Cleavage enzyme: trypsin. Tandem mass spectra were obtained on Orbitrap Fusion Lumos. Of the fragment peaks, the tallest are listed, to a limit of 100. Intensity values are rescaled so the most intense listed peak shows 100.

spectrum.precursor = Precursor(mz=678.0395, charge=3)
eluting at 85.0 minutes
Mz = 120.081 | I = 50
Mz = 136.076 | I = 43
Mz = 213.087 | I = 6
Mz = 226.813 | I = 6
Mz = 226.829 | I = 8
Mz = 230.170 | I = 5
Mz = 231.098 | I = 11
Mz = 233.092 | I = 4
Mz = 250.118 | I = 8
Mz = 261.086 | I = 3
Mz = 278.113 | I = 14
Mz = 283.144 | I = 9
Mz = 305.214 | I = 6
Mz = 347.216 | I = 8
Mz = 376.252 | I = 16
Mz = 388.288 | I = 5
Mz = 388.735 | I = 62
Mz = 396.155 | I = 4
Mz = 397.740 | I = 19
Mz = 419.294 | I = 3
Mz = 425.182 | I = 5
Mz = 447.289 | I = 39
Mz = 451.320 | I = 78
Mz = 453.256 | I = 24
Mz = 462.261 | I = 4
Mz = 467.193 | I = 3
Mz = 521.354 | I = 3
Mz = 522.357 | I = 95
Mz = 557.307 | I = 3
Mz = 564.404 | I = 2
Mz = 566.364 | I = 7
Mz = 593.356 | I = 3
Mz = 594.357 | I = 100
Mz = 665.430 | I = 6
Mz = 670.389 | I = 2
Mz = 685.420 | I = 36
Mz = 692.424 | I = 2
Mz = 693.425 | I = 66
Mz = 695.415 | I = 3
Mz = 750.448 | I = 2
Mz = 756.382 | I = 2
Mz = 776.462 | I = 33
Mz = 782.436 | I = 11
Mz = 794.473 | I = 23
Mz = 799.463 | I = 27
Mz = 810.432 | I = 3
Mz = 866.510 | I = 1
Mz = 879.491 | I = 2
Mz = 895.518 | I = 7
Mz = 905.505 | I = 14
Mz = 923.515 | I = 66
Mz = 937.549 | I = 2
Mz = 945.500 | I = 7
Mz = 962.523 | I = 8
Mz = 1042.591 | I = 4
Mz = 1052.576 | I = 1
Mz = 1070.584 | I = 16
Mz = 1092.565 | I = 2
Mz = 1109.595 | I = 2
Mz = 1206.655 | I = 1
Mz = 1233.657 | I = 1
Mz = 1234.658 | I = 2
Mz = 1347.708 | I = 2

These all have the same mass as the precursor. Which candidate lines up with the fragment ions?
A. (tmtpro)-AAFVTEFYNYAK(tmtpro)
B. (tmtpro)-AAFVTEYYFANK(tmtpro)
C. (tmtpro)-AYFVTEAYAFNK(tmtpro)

A - (tmtpro)-AAFVTEFYNYAK(tmtpro). Matching b and y ions: 14 for A, 8 for B and 2 for C.

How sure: 0.99
Peak assignments: 120.081 -> immonium F; 136.076 -> immonium Y; 213.087 -> internal TE-18; 231.098 -> internal TE; 250.118 -> internal YN-28; 278.113 -> internal YN; 305.214 -> tag ion; 376.252 -> b1; 419.294 -> a2; 425.182 -> internal FYN; 447.289 -> b2; 451.320 -> y1; 522.357 -> y2; 566.364 -> a3; 594.357 -> b3; 665.430 -> a4; 685.420 -> y3; 693.425 -> b4; 776.462 -> b5-18; 782.436 -> y4-17; 794.473 -> b5; 799.463 -> y4; 895.518 -> a6; 905.505 -> b6-18; 923.515 -> b6; 945.500 -> y5-17; 962.523 -> y5; 1042.591 -> a7; 1052.576 -> b7-18; 1070.584 -> b7; 1092.565 -> y6-17; 1109.595 -> y6; 1233.657 -> b8; 1234.658 -> b8 M+1